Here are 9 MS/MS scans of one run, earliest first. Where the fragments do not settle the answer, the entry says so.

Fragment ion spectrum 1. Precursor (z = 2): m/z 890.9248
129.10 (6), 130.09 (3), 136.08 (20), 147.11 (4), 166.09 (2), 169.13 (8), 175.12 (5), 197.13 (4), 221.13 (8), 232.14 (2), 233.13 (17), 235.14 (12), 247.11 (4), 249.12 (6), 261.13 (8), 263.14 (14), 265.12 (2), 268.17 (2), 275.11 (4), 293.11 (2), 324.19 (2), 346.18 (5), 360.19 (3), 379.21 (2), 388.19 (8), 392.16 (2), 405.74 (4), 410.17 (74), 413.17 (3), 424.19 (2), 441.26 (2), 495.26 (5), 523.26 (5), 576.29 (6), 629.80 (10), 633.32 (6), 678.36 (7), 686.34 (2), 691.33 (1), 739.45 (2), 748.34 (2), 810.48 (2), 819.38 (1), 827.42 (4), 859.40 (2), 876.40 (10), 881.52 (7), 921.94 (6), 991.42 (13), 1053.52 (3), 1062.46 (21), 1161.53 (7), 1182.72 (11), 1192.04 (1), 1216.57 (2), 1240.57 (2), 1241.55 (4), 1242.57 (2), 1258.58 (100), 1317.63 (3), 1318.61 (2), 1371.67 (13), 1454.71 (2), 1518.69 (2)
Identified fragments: imm. Y 136.08, internal PV-CO 169.13, y1+ 175.12, internal PV 197.13, internal M(+15.99)L-CO 233.13, a2+ 235.14, internal VM(+15.99) 247.11, internal M(+15.99)L 261.13, b2+ 263.14, internal PVA 268.17, b3-CH4SO+ 346.18, internal VM(+15.99)L 360.19, b3-H2O+ 392.16, b3+ 410.17, a4+ 495.26, b4+ 523.26, y4+ 576.29, y10++ 629.80, y11++ 686.34, y5+ 748.34, y6+ 876.40, y7+ 991.42, y8+ 1062.46, y9+ 1161.53, y10-H2O+ 1240.57, y10-NH3+ 1241.55, y10+ 1258.58, y11+ 1371.67, y12-CH4SO+ 1454.71, y12+ 1518.69
Putative IDs:
1. YVM(+15.99)LPVADQD(+57.02)QC(+57.02)IR - leaning
2. YVM(+15.99)LPVAD(+57.02)QDQC(+57.02)IR - doubtful
Same sequence; the site is what is uncertain.

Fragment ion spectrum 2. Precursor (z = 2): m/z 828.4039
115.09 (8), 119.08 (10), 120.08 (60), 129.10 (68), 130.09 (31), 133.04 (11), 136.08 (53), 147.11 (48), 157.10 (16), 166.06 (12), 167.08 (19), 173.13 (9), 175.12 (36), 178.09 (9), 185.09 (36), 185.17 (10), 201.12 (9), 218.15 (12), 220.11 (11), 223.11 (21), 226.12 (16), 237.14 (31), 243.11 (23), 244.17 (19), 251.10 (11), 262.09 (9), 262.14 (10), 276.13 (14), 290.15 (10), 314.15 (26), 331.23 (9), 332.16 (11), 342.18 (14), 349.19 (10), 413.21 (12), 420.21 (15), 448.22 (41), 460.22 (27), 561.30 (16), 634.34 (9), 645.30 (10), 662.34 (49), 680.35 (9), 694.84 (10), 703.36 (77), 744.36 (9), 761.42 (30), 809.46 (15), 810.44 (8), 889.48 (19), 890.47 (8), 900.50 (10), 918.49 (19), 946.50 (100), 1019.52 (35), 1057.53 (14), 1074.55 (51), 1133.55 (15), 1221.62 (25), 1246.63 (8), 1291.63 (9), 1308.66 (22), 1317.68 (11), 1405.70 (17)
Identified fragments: imm. F 120.08, y1-H2O+ 129.10, y1-NH3+ 130.09, imm. Y 136.08, y1+ 147.11, internal SP-H2O 167.08, internal VT-CO 173.13, internal SP 185.09, internal VT 201.12, a2+ 223.11, b2+ 251.10, y2+ 262.14, internal QGQ 314.15, internal PSF 332.16, y4+ 448.22, y5+ 561.30, y6-NH3+ 645.30, y6+ 662.34, y13-NH3++ 694.84, y13++ 703.36, y7+ 761.42, y8+ 889.48, y9+ 946.50, y10-NH3+ 1057.53, y10+ 1074.55, y11+ 1221.62, y12-NH3+ 1291.63, y12+ 1308.66, y13+ 1405.70
Putative IDs:
1. YSPSFQGQVTIS(+27.99)ADK - fairly confident
Modified residues: formylation on S12; Chemical formula: C73H110N18O26; Source protein: Immunoglobulin heavy variable 5-51 (IGHV5-51, A0A0C4DH38); Location: 79-93

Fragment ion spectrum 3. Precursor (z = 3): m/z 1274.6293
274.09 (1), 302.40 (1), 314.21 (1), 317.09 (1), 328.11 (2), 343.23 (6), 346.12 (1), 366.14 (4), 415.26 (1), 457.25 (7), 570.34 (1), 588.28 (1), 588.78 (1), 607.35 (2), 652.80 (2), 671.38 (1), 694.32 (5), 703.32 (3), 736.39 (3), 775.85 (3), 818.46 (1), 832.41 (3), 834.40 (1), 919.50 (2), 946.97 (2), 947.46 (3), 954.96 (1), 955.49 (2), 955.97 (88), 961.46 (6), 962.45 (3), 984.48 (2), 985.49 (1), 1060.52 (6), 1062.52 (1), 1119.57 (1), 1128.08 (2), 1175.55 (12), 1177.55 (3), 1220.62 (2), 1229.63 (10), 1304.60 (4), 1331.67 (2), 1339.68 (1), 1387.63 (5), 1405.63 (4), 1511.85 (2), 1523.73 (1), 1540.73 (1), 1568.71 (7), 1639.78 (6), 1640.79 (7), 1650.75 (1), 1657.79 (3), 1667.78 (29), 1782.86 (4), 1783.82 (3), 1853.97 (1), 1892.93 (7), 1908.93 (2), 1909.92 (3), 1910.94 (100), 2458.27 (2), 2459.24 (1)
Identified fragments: no ion series assigned
Putative IDs: not identified

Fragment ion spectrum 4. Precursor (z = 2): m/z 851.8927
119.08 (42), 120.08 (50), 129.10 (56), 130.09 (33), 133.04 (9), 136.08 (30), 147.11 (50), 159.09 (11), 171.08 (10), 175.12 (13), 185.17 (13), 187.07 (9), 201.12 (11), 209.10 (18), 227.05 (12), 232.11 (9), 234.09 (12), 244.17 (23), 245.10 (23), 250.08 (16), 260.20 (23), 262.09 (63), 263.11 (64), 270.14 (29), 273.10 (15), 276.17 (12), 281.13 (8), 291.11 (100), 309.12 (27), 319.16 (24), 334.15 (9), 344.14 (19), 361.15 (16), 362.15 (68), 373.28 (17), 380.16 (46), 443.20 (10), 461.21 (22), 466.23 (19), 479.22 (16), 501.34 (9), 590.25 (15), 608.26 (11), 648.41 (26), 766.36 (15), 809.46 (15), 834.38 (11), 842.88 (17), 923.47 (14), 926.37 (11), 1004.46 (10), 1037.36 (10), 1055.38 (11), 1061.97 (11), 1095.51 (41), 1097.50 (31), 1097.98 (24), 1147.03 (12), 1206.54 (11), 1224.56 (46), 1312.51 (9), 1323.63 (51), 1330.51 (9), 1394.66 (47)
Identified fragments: imm. F 120.08, y1-H2O+ 129.10, y1-NH3+ 130.09, imm. C(cam) 133.04, y1+ 147.11, internal EG 187.07, internal HA 209.10, y2+ 260.20, a2+ 281.13, b2-H2O+ 291.11, b2+ 309.12, b3-H2O+ 362.15, y3+ 373.28, b3+ 380.16, b4-H2O+ 461.21, b4+ 479.22, y4+ 501.34, b5-H2O+ 590.25, b5+ 608.26, y5+ 648.41, y13++ 766.36, prec-H2O++ 842.88, y7+ 923.47, b9-H2O+ 1037.36, b9+ 1055.38, y9+ 1095.51, y10-H2O+ 1206.54, y10+ 1224.56, y11+ 1323.63, b11+ 1330.51, y12+ 1394.66
Putative IDs:
1. (+42.01)-EHAVEGDC(+57.02)DFQLLK - fairly confident
Modified residues: acetylation on the N-terminus and carbamidomethylation on C8; Chemical formula: C73H111N19O26S; Source protein: Alpha-2-HS-glycoprotein (AHSG, P02765); Location: 107-120

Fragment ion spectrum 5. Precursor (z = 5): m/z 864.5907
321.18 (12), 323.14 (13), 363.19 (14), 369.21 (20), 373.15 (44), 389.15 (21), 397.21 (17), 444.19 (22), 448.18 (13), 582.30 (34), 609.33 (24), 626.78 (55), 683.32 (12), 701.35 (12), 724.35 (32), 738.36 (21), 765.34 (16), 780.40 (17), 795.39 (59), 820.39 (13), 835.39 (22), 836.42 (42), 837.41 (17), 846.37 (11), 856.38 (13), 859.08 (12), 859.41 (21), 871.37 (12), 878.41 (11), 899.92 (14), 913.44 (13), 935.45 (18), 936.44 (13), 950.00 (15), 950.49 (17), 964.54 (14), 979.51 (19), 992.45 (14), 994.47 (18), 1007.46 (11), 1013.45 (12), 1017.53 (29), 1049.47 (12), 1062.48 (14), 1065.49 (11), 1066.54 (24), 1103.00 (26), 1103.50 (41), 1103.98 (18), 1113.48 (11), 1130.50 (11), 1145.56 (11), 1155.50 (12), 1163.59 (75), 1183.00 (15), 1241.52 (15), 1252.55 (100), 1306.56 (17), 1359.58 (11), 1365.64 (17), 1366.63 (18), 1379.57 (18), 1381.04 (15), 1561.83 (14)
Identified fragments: no ion series assigned
Putative IDs: unknown

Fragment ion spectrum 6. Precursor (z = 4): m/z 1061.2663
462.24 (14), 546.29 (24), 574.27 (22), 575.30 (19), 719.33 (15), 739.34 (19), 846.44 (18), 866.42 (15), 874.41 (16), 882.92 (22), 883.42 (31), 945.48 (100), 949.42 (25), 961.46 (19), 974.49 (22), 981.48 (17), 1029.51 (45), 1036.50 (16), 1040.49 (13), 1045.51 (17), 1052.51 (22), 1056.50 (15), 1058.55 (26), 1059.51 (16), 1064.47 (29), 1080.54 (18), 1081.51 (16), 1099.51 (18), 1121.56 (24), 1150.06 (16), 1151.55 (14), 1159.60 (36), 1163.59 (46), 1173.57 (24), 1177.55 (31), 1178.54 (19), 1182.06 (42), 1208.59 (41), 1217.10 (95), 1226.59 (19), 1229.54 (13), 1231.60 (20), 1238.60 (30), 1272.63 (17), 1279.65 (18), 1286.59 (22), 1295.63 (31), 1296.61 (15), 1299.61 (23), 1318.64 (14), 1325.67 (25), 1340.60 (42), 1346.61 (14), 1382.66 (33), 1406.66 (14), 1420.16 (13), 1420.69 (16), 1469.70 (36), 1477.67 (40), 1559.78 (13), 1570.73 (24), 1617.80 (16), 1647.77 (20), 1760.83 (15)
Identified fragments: y3+ 462.24, y5+ 719.33, y11++ 739.34, y7+ 949.42, y17++ 1029.51, y8+ 1064.47, y20-NH3++ 1173.57, y9+ 1177.55, y20++ 1182.06, y21++ 1238.60, y22-NH3++ 1295.63, y10+ 1340.60, y11+ 1477.67, b15-H2O+ 1617.80, y13+ 1647.77, y14+ 1760.83
Putative IDs:
1. LKHLIVTPSGC(+57.02)GEQN(+0.98)MIGM(+15.99)TPTVIAVHYLDETEQWEK - tentative
2. LKHLIVTPSGC(+57.02)GEQNMIGM(+15.99)TPTVIAVHYLDETEQWEK picked at isotope +1 - doubtful
3. LKHLIVTPSGC(+57.02)GEQ(+0.98)NMIGM(+15.99)TPTVIAVHYLDETEQWEK - doubtful
Source protein: Complement C3 (C3, P01024); Location: 1000-1036

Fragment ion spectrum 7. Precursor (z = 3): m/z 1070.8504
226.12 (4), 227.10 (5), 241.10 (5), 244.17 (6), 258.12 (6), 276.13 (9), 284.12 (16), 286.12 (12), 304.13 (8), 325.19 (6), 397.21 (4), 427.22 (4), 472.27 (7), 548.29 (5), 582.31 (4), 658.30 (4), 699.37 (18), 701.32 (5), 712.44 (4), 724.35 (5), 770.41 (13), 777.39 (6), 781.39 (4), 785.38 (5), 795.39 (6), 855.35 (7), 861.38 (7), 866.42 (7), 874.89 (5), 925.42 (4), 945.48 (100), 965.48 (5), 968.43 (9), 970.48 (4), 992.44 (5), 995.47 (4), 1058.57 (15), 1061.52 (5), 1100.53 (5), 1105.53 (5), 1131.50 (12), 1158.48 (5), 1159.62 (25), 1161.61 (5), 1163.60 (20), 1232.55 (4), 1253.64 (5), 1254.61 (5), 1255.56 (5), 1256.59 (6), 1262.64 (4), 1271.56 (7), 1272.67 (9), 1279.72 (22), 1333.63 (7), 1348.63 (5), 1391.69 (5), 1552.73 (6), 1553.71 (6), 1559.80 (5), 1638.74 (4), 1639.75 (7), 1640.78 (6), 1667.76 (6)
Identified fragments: a2+ 276.13, b2-H2O+ 286.12, b2+ 304.13, y5+ 548.29, y7+ 777.39, y9+ 945.48, b9-H2O+ 968.43, y18++ 970.48, y10+ 1058.57, b11+ 1158.48, y11+ 1159.62, b12+ 1271.56, y26-NH3++ 1348.63
Putative IDs:
1. (+42.01)-NFPPSQDASGDLYTTSSQLTLPATQC(+57.02)LAGK - doubtful

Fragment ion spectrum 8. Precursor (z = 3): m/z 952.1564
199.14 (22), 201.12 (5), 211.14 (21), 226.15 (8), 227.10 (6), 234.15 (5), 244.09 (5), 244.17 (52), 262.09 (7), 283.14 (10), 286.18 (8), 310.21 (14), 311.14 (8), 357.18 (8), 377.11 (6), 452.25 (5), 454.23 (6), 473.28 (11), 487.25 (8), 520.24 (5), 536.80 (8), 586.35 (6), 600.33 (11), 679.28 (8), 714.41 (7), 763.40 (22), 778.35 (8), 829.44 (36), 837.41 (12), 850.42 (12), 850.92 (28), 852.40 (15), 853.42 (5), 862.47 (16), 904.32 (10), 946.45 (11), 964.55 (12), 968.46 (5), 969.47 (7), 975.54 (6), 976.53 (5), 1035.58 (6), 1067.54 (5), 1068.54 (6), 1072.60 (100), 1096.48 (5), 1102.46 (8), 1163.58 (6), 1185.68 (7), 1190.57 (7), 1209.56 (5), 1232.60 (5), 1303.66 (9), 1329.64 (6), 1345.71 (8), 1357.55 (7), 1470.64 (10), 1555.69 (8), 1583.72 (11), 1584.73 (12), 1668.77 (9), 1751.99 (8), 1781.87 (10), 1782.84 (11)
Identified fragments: no ion series assigned
Putative IDs: no confident match

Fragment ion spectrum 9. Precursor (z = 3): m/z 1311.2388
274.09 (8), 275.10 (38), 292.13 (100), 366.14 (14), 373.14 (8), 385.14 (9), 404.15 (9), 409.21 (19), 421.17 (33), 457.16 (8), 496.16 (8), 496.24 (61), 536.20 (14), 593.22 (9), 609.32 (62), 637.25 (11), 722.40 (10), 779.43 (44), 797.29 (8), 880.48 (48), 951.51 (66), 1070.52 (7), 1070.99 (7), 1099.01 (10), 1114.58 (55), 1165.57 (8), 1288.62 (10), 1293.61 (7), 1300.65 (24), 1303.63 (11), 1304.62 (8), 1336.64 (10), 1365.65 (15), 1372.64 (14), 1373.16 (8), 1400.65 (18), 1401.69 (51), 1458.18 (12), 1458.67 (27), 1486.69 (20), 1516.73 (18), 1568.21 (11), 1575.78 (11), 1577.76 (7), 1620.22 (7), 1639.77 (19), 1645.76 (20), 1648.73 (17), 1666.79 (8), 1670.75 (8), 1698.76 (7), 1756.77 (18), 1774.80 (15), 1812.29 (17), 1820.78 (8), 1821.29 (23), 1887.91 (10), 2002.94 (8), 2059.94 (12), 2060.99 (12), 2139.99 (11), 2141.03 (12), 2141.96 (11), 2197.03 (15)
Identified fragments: b2-NH3+ 275.10, b2+ 292.13, internal QED 373.14, b3-NH3+ 404.15, y3+ 409.21, b3+ 421.17, y4+ 496.24, b4+ 536.20, y5+ 609.32, b5+ 637.25, y6+ 722.40, y7+ 779.43, b6+ 797.29, y8+ 880.48, y9+ 951.51, y18++ 1099.01, y10+ 1114.58, y11+ 1300.65, y23++ 1336.64, y25++ 1400.65, y12+ 1401.69, y26++ 1458.18, y26++ isotope 1458.67, y27++ 1486.69, y13+ 1516.73, y28++ 1568.21, y14+ 1645.76, y30++ 1698.76, y15+ 1774.80, y32-NH3++ 1812.29, y32++ 1820.78, y32++ isotope 1821.29, y16+ 1887.91, y17+ 2002.94, y18+ 2197.03
Putative IDs:
1. YQEDTC(+57.02)YGDAGSAFAVH(+57.02)DLEEDTWYATGILSFDK - doubtful
2. YQEDTC(+57.02)YGDAGSAFAVHD(+57.02)LEEDTWYATGILSFDK - doubtful
Same sequence; the site is what is uncertain.

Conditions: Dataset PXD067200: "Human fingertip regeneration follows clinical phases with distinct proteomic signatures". organism=Homo sapiens. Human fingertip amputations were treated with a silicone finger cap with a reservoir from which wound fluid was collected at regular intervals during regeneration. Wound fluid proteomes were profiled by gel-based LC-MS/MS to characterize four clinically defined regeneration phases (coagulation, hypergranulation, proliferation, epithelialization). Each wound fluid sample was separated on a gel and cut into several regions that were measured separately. Experimental condition: material: wound fluid; clinical group: fingertip amputation wound; treatment: silicone finger cap. Peptides were generated by digestion with trypsin. Which instrument? Q Exactive HF.